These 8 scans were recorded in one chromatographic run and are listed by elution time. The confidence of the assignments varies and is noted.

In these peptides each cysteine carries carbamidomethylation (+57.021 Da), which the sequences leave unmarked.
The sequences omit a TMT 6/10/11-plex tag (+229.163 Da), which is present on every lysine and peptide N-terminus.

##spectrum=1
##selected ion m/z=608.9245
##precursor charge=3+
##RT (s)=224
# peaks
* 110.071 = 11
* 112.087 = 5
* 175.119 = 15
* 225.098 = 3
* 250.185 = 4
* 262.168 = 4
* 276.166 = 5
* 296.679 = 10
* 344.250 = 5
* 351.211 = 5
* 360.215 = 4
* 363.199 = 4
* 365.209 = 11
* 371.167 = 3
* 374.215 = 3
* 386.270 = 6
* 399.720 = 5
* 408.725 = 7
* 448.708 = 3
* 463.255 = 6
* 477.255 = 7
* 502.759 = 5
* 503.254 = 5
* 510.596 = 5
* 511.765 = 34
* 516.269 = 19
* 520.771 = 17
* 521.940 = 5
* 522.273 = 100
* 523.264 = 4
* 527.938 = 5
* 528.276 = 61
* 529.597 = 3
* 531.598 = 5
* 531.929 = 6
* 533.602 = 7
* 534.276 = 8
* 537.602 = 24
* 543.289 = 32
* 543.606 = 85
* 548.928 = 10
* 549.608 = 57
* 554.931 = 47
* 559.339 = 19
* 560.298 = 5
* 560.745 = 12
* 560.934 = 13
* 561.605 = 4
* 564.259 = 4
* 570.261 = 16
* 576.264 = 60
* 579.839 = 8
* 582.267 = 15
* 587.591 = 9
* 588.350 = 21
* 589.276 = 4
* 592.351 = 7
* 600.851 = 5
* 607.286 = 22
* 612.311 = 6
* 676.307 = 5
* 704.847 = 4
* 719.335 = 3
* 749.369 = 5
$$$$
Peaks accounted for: {"175.119": "y1 +R", "276.166": "y2 +T", "363.199": "y3 +S", "607.286": "y5 +PM[+15.9949]", "386.270": "b1 +R", "262.168": "b2²⁺ +H", "543.289": "y5-CH4SO", "589.276": "y5-H2O", "676.307": "y6-H3PO4", "592.351": "b3-H3PO4", "296.679": "b3-H3PO4²⁺", "365.209": "b4-H3PO4²⁺", "408.725": "b5-H3PO4²⁺", "448.708": "b5-H2O²⁺", "477.255": "b6-H3PO4²⁺", "576.264": "parent-H3PO4³⁺", "587.591": "parent-CH4SO³⁺", "110.071": "immonium H", "112.087": "immonium R-NH3"}
Assignment: RHS[+79.9663]HSHS[+79.9663]PM[+15.9949]STR
Estimated confidence: fairly high, 95%
Formula: C64[13C]4H112N25[15N]O27P2S; Precursor error: +1.4 ppm; Matched intensity: 25%; Organism: Mus musculus; Order taken from the database: S3-S7, P8-M9

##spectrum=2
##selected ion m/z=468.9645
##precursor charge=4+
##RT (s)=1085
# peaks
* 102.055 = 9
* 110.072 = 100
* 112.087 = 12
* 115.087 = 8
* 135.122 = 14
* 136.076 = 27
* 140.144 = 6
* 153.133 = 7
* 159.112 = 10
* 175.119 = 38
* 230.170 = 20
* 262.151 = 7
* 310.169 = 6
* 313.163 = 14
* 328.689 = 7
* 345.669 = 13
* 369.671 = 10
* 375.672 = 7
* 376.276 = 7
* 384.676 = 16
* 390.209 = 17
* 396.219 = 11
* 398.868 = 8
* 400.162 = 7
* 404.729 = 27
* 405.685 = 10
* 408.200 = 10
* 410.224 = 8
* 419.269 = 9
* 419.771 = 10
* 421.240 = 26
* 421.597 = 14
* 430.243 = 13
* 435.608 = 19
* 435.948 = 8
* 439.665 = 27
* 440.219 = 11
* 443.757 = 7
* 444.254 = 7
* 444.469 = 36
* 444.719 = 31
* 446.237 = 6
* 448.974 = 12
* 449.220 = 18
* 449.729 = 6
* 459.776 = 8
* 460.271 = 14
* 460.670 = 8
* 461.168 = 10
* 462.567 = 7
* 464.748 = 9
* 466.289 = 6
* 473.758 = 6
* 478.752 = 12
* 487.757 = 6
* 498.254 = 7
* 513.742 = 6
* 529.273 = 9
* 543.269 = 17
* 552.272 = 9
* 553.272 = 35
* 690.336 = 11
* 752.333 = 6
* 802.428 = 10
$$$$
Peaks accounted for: {"175.119": "y1 +R", "262.151": "y2 +S", "390.209": "y3 +Q", "553.272": "y4 +Y", "690.336": "y5 +H", "345.669": "y5²⁺", "328.689": "b5-H3PO4²⁺", "478.752": "b7-H3PO4²⁺", "543.269": "b8-H3PO4²⁺", "444.469": "parent-H3PO4⁴⁺", "102.055": "immonium E", "110.072": "immonium H", "112.087": "immonium R-NH3", "136.076": "immonium Y", "230.170": "cleaved tag", "444.719": "parent-H3PO4⁴⁺ 13C"}
Assignment: GSRGS[+79.9663]YHEHYQSR
Estimated confidence: low, 50%
Next best: GS[+79.9663]RGSYHEHYQSR - low, 45%
The site of the modification is ambiguous.

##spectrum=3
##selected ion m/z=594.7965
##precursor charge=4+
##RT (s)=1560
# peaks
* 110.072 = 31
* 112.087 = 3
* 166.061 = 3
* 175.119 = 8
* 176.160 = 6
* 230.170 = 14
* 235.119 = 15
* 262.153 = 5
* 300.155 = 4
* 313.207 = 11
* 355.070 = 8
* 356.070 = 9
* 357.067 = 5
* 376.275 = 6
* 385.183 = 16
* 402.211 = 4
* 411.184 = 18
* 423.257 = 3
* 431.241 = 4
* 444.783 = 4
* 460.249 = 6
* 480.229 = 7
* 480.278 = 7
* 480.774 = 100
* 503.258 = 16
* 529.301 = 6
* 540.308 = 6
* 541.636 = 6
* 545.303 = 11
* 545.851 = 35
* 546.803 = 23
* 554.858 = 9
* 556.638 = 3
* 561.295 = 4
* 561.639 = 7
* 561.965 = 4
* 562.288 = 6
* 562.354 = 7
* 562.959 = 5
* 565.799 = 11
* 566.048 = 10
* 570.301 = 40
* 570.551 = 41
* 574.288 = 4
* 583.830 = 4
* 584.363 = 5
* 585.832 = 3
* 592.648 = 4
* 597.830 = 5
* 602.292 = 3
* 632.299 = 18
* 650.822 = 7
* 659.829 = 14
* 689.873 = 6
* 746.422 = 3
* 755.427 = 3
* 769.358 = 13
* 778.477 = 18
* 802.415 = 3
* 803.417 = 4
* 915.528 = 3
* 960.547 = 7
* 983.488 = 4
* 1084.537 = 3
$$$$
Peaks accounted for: {"175.119": "y1 +R", "262.153": "y2 +S", "423.257": "b3²⁺ +KEE", "960.547": "b4 +D", "480.774": "b4²⁺", "529.301": "b5²⁺ +P", "597.830": "b6²⁺ +H", "755.427": "b9²⁺ +TTL", "592.648": "b11³⁺ +HE", "402.211": "y4-H3PO4", "503.258": "y5-H3PO4", "632.299": "y6-H3PO4", "769.358": "y7-H3PO4", "385.183": "y7-H3PO4²⁺", "983.488": "y9-H3PO4", "1084.537": "y10-H3PO4", "659.829": "y12-H3PO4²⁺", "689.873": "b8-H2O²⁺", "746.422": "b9-H2O²⁺", "570.301": "parent-H3PO4⁴⁺", "235.119": "internal PH", "110.072": "immonium H", "112.087": "immonium R-NH3", "230.170": "cleaved tag", "570.551": "parent-H3PO4⁴⁺ 13C"}
Assignment: KEEDPHTTLHETAS[+79.9663]SR
Estimated confidence: medium, 80%
Next best: KEEDPHTTLHET[+79.9663]ASSR - very low, 10%; KEEDPHTTLHETASS[+79.9663]R - very low, 5%
The site of the modification is ambiguous.

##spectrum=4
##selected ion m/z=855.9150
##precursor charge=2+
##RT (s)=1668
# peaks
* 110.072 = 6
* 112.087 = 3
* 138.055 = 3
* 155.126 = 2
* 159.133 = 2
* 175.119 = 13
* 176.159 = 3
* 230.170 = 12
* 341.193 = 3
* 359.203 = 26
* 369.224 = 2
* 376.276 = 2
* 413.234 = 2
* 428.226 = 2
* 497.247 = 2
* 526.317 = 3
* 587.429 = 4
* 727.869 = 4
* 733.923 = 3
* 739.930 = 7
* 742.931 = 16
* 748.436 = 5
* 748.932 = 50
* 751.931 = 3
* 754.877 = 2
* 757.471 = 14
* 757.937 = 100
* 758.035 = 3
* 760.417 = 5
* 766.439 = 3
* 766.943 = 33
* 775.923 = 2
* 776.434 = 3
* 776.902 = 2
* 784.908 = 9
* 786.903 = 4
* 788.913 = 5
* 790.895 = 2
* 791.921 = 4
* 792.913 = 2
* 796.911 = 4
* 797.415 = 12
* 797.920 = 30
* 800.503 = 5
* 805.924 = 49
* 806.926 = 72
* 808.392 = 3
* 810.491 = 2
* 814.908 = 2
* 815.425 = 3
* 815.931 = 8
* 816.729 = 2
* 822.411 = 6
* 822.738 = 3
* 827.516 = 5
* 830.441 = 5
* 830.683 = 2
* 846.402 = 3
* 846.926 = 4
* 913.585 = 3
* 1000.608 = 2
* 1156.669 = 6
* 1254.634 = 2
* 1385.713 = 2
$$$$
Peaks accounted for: {"175.119": "y1 +R", "359.203": "y3 +PS", "587.429": "b1 +K", "341.193": "y3-H2O", "428.226": "y4-H3PO4", "800.503": "b4-H3PO4", "913.585": "b5-H3PO4", "1000.608": "b6-H3PO4", "1254.634": "b8-H3PO4", "806.926": "parent-H3PO4²⁺", "846.926": "parent-H2O²⁺", "112.087": "immonium R-NH3", "230.170": "cleaved tag"}
Assignment: KSGS[+79.9663]ISSS[+79.9663]PSR
Estimated confidence: low, 45%
Next best: KS[+79.9663]GSISSS[+79.9663]PSR - very low, 30%; KSGSIS[+79.9663]SS[+79.9663]PSR - very low, 10%; KSGSISS[+79.9663]S[+79.9663]PSR - very low, 5%
The site of the modification is ambiguous.
Organism: Mus musculus

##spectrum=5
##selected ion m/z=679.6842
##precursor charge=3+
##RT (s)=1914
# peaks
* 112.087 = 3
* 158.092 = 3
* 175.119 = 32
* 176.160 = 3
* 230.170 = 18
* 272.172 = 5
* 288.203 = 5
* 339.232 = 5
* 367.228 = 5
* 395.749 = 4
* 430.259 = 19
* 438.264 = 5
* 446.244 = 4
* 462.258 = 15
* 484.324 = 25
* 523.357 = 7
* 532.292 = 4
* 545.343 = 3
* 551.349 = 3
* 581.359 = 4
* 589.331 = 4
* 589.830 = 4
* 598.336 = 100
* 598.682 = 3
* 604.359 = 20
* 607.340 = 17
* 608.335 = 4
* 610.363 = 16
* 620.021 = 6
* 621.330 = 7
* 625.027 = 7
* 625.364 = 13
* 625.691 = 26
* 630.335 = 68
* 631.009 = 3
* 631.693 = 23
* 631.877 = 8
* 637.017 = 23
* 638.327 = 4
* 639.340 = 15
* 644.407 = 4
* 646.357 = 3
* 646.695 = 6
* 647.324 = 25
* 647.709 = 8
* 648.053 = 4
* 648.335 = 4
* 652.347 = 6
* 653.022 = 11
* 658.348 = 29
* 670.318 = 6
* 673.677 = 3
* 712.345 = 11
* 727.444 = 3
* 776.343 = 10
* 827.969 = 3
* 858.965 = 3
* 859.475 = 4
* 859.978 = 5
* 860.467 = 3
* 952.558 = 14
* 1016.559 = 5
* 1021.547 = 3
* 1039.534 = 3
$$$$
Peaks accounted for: {"175.119": "y1 +R", "545.343": "y5", "644.407": "y6 +V", "1016.559": "y9 +PQM[+15.9949]", "670.318": "y11²⁺ +RS[+79.9663]", "367.228": "b1 +H", "438.264": "b2 +A", "551.349": "b3 +I", "158.092": "y1-NH3", "727.444": "y7-CH4SO", "952.558": "y9-CH4SO", "638.327": "y11-CH4SO²⁺", "462.258": "b6-H3PO4²⁺", "648.335": "b9-H3PO4²⁺", "339.232": "a1", "523.357": "a3", "658.348": "parent-CH4SO³⁺", "673.677": "parent-H2O³⁺", "112.087": "immonium R-NH3", "230.170": "cleaved tag"}
Assignment: HAIM[+15.9949]RS[+79.9663]PQM[+15.9949]VSAIVR
Estimated confidence: fairly high, 90%
Formula: C80[13C]4H147N25[15N]O26PS2; Precursor error: +2.2 ppm; Matched intensity: 24%; Organism: Mus musculus; Order taken from the database: R5-S6, P7-M9, S11-V14

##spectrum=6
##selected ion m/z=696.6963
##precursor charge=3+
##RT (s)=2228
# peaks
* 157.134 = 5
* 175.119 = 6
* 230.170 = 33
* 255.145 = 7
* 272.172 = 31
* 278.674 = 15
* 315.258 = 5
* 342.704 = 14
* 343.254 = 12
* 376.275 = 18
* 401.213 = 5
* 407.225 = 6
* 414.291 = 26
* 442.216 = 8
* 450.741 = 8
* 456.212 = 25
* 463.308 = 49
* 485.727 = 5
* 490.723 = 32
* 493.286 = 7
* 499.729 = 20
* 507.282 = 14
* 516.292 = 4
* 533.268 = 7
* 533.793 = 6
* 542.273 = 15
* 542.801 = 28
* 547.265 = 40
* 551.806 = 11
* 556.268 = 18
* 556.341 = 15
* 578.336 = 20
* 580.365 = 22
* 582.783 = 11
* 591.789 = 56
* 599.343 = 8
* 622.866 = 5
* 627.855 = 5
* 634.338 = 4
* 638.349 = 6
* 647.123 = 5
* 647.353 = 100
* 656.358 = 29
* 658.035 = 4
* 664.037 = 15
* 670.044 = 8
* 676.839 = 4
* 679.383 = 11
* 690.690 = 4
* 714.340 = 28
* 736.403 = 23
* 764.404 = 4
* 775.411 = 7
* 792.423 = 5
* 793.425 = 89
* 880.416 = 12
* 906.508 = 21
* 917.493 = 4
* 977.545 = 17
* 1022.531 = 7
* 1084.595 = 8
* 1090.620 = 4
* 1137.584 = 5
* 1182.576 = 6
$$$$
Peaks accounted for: {"376.275": "y1 +K", "463.308": "y2 +S", "578.336": "y3 +D", "679.383": "y4 +T", "736.403": "y5 +G", "793.425": "y6 +G", "906.508": "y7 +I", "977.545": "y8 +A", "1090.620": "y9 +L", "456.212": "b5²⁺", "499.729": "b6²⁺ +S", "556.268": "b7²⁺ +L", "1182.576": "b8 +A", "591.789": "b8²⁺", "676.839": "b10²⁺ +IG", "775.411": "y6-H2O", "556.341": "b3-H3PO4", "278.674": "b3-H3PO4²⁺", "342.704": "b4-H3PO4²⁺", "407.225": "b5-H3PO4²⁺", "450.741": "b6-H3PO4²⁺", "490.723": "b6-H2O²⁺", "507.282": "b7-H3PO4²⁺", "547.265": "b7-H2O²⁺", "1084.595": "b8-H3PO4", "542.801": "b8-H3PO4²⁺", "582.783": "b8-H2O²⁺", "599.343": "b9-H3PO4²⁺", "627.855": "b10-H3PO4²⁺", "656.358": "b11-H3PO4²⁺", "764.404": "b13-H3PO4²⁺", "664.037": "parent-H3PO4³⁺", "690.690": "parent-H2O³⁺", "230.170": "cleaved tag"}
Assignment: RST[+79.9663]QESLAIGGTDSK
Estimated confidence: low, 60%
Next best: RS[+79.9663]TQESLAIGGTDSK - low, 40%
The site of the modification is ambiguous.
Organism: Mus musculus

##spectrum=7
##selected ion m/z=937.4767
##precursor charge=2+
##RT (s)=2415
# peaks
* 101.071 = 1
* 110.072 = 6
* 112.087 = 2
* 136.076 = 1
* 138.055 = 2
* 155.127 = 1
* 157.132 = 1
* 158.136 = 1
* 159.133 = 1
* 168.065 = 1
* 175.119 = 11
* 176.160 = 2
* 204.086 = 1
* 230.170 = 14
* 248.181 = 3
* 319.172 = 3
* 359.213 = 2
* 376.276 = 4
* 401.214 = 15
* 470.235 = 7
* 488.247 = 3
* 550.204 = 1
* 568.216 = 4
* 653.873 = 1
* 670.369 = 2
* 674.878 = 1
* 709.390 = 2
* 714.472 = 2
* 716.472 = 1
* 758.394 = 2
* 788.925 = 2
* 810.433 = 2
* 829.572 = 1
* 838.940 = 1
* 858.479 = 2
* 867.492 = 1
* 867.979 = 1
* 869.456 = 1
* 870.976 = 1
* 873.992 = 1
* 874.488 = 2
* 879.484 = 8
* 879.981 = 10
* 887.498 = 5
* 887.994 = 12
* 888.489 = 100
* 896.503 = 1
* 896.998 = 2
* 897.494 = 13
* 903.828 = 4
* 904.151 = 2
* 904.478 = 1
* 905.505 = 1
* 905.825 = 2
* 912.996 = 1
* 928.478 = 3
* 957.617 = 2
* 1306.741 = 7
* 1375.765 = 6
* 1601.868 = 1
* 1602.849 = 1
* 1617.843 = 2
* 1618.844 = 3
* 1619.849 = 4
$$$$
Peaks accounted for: {"175.119": "y1 +R", "401.214": "y3 +PE", "568.216": "y4 +S[+79.9663]", "359.213": "b1 +E", "716.472": "b2 +K", "957.617": "b4 +LQ", "1306.741": "b7 +SFD", "653.873": "b7²⁺", "470.235": "y4-H3PO4", "550.204": "y4-H2O", "709.390": "y10-H3PO4²⁺", "1375.765": "b8-H3PO4", "1601.868": "b10-H3PO4", "888.489": "parent-H3PO4²⁺", "928.478": "parent-H2O²⁺", "101.071": "immonium Q", "112.087": "immonium R-NH3", "230.170": "cleaved tag"}
Assignment: EKLQSFDS[+79.9663]PER
Estimated confidence: high, 99%
Formula: C73[13C]8H131N18[15N]2O28P; Precursor error: +0.0 ppm; Matched intensity: 59%; Organism: Mus musculus; Order taken from the database: L3-Q4, S5-D7, P9-E10

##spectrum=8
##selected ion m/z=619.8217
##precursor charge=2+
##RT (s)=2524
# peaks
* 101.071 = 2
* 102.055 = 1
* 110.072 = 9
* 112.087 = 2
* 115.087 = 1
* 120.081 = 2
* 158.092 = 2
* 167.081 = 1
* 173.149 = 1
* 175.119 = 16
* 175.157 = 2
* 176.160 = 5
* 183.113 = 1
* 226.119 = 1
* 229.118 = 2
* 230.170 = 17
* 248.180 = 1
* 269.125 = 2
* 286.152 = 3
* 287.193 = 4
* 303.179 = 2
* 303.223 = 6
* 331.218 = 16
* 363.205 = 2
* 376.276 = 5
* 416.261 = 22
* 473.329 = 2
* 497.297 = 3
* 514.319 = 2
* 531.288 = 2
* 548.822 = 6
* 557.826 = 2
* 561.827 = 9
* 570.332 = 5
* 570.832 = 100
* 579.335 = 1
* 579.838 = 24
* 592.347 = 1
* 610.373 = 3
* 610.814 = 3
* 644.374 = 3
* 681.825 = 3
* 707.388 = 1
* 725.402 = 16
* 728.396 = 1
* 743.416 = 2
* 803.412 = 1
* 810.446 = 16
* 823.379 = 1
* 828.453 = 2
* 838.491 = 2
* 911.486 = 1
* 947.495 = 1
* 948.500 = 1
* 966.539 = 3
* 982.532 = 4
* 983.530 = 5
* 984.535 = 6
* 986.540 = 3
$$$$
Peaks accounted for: {"175.119": "y1 +R", "303.179": "y2 +Q", "416.261": "y3 +L", "531.288": "y4 +D", "644.374": "y5 +I", "331.218": "b1 +T", "823.379": "b5", "158.092": "y1-NH3", "286.152": "y2-NH3", "810.446": "y7-H3PO4", "497.297": "b3-H3PO4", "610.373": "b4-H3PO4", "725.402": "b5-H3PO4", "838.491": "b6-H3PO4", "966.539": "b7-H3PO4", "303.223": "a1", "570.832": "parent-H3PO4²⁺", "610.814": "parent-H2O²⁺", "229.118": "internal ID", "101.071": "immonium Q", "112.087": "immonium R-NH3", "230.170": "cleaved tag"}
Assignment: TPS[+79.9663]IDLQR
Estimated confidence: fairly high, 90%
Next best: T[+79.9663]PSIDLQR - very low, 5%
The site of the modification is ambiguous.
Formula: C47[13C]4H89N13[15N]O19P; Precursor error: +1.4 ppm; Matched intensity: 66%; Organism: Mus musculus; Order taken from the database: P2-S3

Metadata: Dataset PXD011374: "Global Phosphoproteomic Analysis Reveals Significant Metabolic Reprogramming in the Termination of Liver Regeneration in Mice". Source species: Mus musculus. Sample conditions: material: liver; extract: phosphopeptides (IMAC enrichment). The protease here was trypsin. Instrument: Q Exactive Plus; fragmentation: HCD.